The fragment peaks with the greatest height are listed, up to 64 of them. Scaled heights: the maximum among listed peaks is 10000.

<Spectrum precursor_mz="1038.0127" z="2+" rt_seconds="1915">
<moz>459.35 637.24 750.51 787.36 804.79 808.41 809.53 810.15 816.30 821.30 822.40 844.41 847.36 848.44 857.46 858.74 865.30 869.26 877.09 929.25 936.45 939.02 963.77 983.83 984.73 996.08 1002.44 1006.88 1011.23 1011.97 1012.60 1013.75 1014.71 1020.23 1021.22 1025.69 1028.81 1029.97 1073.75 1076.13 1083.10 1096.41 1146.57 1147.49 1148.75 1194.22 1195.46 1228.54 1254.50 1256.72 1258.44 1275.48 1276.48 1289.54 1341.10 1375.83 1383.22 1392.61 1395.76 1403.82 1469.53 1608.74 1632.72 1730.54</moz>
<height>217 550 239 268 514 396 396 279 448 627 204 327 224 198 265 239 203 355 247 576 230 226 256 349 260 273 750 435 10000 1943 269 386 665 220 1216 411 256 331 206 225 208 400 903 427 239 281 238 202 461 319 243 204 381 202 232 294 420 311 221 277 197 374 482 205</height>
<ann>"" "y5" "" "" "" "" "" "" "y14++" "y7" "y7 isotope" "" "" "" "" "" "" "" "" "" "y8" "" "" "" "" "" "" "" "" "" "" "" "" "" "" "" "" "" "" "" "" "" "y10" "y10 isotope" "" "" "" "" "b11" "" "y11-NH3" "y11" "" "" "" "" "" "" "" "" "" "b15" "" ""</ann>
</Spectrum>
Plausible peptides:
- TVNEDLKEPLDALGIC(cam)C(cam)K (confidence 0.90)
Formula: C87H147N23O31S2 | Share of listed intensity explained: 14% | Cleavages seen: 7 of 17 | Protein: Uncharacterized protein (B2M23_18505, A0AAC9QYF8) | Position in protein: 40-57 | Taxon: Eubacterium limosum | Observed mass: 2074.011 Da

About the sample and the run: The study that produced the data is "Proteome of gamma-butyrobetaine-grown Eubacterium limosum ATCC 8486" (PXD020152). Taxonomy: Eubacterium limosum. Cells lysed (RIPA, urea/thiourea), TCA precipitated, reduced, alkylated, trypsin digested; online 2D LC (high-pH C18 in 8 fractions, then low-pH C18) on Orbitrap Fusion, data-dependent MS/MS. Proteolytic enzyme: trypsin. Instrument | Orbitrap Fusion. Fragment tolerance: 0.5 m/z.